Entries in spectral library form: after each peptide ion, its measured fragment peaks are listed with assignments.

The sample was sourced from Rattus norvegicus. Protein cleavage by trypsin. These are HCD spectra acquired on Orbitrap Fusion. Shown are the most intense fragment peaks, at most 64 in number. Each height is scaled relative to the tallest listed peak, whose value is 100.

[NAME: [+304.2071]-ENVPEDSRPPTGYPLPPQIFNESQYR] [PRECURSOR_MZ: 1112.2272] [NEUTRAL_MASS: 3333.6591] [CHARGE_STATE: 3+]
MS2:
[168.065,4];
[173.501,24];
[175.119,18] y1;
[226.118,3] internal-PQ;
[227.114,3];
[230.170,10];
[233.181,5];
[305.214,6] intact tag;
[321.156,3] y2-NH3;
[338.182,4] y2;
[406.262,3] a1;
[434.257,14] b1;
[451.319,8];
[488.250,4];
[520.304,3] a2;
[543.240,3];
[548.299,26] b2;
[553.272,15] y4;
[583.323,4] internal-PPQIF;
[602.819,3];
[614.290,3];
[616.315,10] b8^2;
[619.373,15] a3;
[647.368,21] b3;
[653.377,3];
[689.842,15] y11^2;
[726.381,3];
[859.938,4];
[873.936,4] b13^2;
[874.434,7] b13^2+i;
[896.815,4];
[922.457,5] b14^2;
[943.426,4] y7;
[965.003,8];
[969.516,3];
[979.002,9] b15^2;
[979.502,15] b15^2+i;
[988.490,16] b6;
[1024.573,3];
[1048.550,5];
[1052.527,6] y18^2;
[1053.027,11] y18^2+i;
[1079.535,3];
[1098.553,3];
[1106.560,6] precursor-NH3^3;
[1131.075,4] b18-H2O^2;
[1140.084,3] b18^2;
[1165.589,6] y20-NH3^2;
[1174.093,55] y20^2;
[1174.595,100] y20^2+i;
[1214.595,4] b8-NH3;
[1231.617,4] b8;
[1281.621,5] y10;
[1310.634,4];
[1344.654,9] y23^2;
[1345.155,23] y23^2+i;
[1361.646,4] y11-NH3;
[1378.675,11] y11;
[1394.685,6];
[1451.201,4] y25^2;
[1579.758,5];
[1581.758,7];
[1587.764,13];
[1590.273,26]
$$$$
Conf.: 0.99

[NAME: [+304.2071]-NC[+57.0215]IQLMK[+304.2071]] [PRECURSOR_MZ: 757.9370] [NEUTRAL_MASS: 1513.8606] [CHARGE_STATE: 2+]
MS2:
[120.081,4];
[136.076,4];
[173.501,24];
[175.119,9];
[179.169,6];
[230.170,60];
[232.177,11];
[233.180,28];
[246.127,7];
[248.194,6];
[275.081,4];
[305.214,43] intact tag;
[322.241,9];
[348.256,5];
[376.288,5];
[388.288,16];
[391.262,10] a1;
[392.246,5];
[402.180,9] internal-C[+57.0215]IQ;
[406.262,5];
[419.257,47] b1;
[434.256,4];
[436.254,4];
[451.320,100] y1;
[488.279,9];
[515.265,4] internal-C[+57.0215]IQL;
[522.356,5];
[551.293,31] a2;
[579.287,71] b2;
[580.361,4];
[582.360,55] y2;
[601.362,9];
[647.332,5];
[664.376,29] a3;
[692.371,51] b3;
[695.444,47] y3;
[709.398,9];
[726.428,7];
[749.427,8] precursor-NH3^2;
[755.034,4];
[792.436,17] a4;
[805.492,8] y4-H2O;
[806.476,15] y4-NH3;
[820.430,92] b4;
[823.502,28] y4;
[905.519,11] a5;
[916.488,4] b5-NH3;
[933.514,61] b5;
[936.587,11] y5;
[1036.558,6] a6;
[1064.555,29] b6;
[1096.615,10] y6;
[1210.656,7];
[1282.693,6];
[1285.706,6];
[1336.705,9];
[1338.708,4];
[1339.716,6];
[1340.717,6];
[1343.722,5];
[1353.730,28];
[1354.729,42];
[1357.742,34];
[1360.748,25]
$$$$
Conf.: 0.99

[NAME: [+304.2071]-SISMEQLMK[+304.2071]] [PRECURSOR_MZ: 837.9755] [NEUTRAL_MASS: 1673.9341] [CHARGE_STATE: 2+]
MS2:
[120.081,7];
[136.076,25];
[173.150,6];
[173.500,30];
[175.119,8];
[211.144,7];
[230.170,60];
[232.177,7];
[233.180,24];
[248.193,6];
[305.214,37] intact tag;
[362.236,10];
[364.252,9] a1;
[374.236,8];
[388.288,18];
[392.246,64] b1;
[399.150,7];
[400.230,13];
[420.241,7];
[451.320,100] y1;
[477.335,16] a2;
[487.320,8] b2-H2O;
[505.330,33] b2;
[509.304,8];
[548.372,21];
[566.346,7];
[567.310,7];
[582.360,46] y2;
[592.362,35] b3;
[596.336,10];
[637.341,17];
[681.425,6];
[695.369,7];
[695.408,7] a4;
[695.444,23] y3;
[705.392,7] b4-H2O;
[709.420,15];
[723.402,18] b4;
[784.409,8];
[806.477,6] y4-NH3;
[822.504,14];
[823.503,21] y4;
[824.411,22];
[824.450,6] a5;
[852.445,42] b5;
[869.472,10];
[952.507,7] a6;
[952.546,7] y5;
[980.503,56] b6;
[987.474,8];
[1065.593,7] a7;
[1083.584,7] y6;
[1093.588,37] b7;
[1170.619,15] y7;
[1182.552,11];
[1224.633,19] b8;
[1370.735,7];
[1445.780,6];
[1502.807,7];
[1513.809,14];
[1514.806,24];
[1517.820,18];
[1518.821,21];
[1519.825,31]
$$$$
Conf.: 0.99